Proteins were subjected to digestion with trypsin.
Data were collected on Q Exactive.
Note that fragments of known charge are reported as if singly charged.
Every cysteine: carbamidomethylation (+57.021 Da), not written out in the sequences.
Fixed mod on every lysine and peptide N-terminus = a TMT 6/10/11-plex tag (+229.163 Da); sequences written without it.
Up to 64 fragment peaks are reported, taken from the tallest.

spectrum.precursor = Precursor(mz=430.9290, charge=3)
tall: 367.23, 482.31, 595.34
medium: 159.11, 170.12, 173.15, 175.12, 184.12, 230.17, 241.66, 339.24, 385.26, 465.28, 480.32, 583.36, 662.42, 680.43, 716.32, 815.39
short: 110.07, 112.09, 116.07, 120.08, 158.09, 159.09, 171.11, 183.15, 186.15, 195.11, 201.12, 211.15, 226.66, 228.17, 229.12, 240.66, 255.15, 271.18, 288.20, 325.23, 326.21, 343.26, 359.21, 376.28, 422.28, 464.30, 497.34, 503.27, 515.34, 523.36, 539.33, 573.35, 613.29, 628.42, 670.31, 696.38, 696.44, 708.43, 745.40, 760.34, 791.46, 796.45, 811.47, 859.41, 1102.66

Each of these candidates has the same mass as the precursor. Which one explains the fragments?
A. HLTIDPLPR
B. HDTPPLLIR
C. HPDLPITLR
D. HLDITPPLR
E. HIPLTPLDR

The answer is HLDITPPLR, option D. Per candidate, the matched b and y ions number 9 for A, 4 for B, 4 for C, 14 for D and 6 for E.

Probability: 0.99
Explained peaks:
110.07: immonium H
112.09: immonium R-17
158.09: y1-17
175.12: y1
183.15: internal PL-28
184.12: b1^2+
195.11: internal PP
201.12: internal LD-28
211.15: internal PL
229.12: internal LD
230.17: tag ion
240.66: b2^2+
241.66: y4^2+
271.18: y2-17
288.20: y2
339.24: a1
367.23: b1
385.26: y3
464.30: y4-18
465.28: y4-17
480.32: b2
482.31: y4
583.36: y5
595.34: b3
680.43: a4
696.44: y6
708.43: b4
791.46: b5-18
811.47: y7